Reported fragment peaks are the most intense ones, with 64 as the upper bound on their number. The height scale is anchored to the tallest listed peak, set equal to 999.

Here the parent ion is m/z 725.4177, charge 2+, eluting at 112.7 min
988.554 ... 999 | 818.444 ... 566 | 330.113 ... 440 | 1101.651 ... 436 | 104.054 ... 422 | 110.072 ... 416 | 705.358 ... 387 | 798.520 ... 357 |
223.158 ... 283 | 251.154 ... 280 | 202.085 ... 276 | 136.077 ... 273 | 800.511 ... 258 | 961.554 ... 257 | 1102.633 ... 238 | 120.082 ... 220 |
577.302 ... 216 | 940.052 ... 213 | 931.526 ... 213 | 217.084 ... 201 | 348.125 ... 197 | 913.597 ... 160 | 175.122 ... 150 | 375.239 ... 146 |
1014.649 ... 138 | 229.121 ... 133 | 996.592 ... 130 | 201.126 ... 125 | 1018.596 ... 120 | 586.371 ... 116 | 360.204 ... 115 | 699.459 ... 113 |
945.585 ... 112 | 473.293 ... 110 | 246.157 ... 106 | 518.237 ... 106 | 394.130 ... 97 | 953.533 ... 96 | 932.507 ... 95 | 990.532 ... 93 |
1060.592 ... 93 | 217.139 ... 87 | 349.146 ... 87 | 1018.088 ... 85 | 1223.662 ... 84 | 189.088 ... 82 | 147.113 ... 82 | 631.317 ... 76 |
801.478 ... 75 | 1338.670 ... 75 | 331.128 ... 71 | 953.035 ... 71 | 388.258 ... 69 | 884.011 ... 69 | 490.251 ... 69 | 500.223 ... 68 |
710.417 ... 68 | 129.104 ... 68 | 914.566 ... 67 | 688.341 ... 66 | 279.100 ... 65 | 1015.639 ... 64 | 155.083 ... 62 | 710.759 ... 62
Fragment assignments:
m/z 175.122: y1 +R
m/z 360.204: y3 +GQ
m/z 473.293: y4 +L
m/z 586.371: y5 +L
m/z 699.459: y6 +L
m/z 800.511: y7 +T
m/z 913.597: y8 +L
m/z 1014.649: y9 +T
m/z 202.085: b2 +SN
m/z 120.082: imm. F
Possible sequences:
1. SNFSTLTLLLGQR, secure
Modified residues: none
Elemental formula: C64H108N18O20
Monoisotopic mass: 1448.7987 Da
Matched intensity: 15%
Protein: Epoxide hydrolase 1 (EPHX1, P07099)
Position in protein: 255-267
Organism: Homo sapiens
Neutral mass: 1448.821 Da
Order not shown by the fragments: S1-N2, F3-S4, G11-Q12

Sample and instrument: The sample material stems from Homo sapiens. Experimental condition: strain: HK-2; material: cells. The sample was digested using trypsin. The measurements used Q Exactive as the mass spectrometer and HCD for fragmentation.